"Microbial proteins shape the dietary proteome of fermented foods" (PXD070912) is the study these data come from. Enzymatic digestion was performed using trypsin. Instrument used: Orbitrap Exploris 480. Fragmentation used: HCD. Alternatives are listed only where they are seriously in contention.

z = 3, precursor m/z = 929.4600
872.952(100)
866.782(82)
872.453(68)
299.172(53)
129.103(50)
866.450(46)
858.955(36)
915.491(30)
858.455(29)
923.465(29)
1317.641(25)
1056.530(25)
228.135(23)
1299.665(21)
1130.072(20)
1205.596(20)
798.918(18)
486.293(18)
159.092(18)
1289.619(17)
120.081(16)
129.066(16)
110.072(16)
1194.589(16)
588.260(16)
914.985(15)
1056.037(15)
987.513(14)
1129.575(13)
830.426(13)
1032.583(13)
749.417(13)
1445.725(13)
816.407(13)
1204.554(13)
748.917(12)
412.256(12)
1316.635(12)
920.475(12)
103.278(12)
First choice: STPIEFHSFQ[Deamidated]DVHDLYEGGIKLPR - 0.35; alternatively STPIEFHSFQDVHDLYEGGIKLPR via the M+1 peak - 0.10; alternatively something unlisted - 0.55
The extra dalton could be deamidation or an isotope peak.
Annotated peaks, assuming the first: imm(H) 110.07, imm(F) 120.08, y13^2 748.92, y13^2 M+1 749.42, prec-18^3 923.47, y9 1032.58, y18^2 1056.53, y19^2 1130.07, y20^2 1194.59, y22^2 1299.67